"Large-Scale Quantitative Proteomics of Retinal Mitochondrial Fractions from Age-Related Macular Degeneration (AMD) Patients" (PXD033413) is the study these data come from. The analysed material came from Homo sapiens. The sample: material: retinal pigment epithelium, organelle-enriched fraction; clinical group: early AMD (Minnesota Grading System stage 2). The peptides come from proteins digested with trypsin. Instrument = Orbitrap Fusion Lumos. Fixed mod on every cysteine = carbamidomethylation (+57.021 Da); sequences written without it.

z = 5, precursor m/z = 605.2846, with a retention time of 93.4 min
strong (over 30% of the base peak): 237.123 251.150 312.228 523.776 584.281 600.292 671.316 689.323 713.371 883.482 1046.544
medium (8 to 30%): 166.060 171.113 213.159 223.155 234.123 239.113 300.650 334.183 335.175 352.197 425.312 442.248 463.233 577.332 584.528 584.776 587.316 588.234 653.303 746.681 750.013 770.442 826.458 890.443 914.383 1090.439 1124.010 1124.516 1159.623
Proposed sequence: IHTYSSPTFCDHCGSLLYGLIHQGMK
Confidence in the match: 90%
Next best: none in contention
Chemical formula: C133H200N36O39S3 | Calculated monoisotopic mass: 3021.3936 Da | Precursor mass error: -2.3 ppm | Share of listed intensity explained: 65% | Bond coverage: 11 of 25 | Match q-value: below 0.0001 | Protein match: Protein kinase C beta type (PRKCB, P05771) | Species: Homo sapiens
Fragment ions: int. GL (171.113); a2 (223.155); int. HT (239.113); b2 (251.150); y5^2 (300.650); b3-18 (334.183); y3 (335.175); b3 (352.197); y8^2 (442.248); y4 (463.233); y9^2 (523.776); b5-18 (584.281); y5 (600.292); b6-18 (671.316); b6 (689.323); y6 (713.371); y7 (826.458); y8 (883.482); y9 (1046.544); y10 (1159.623)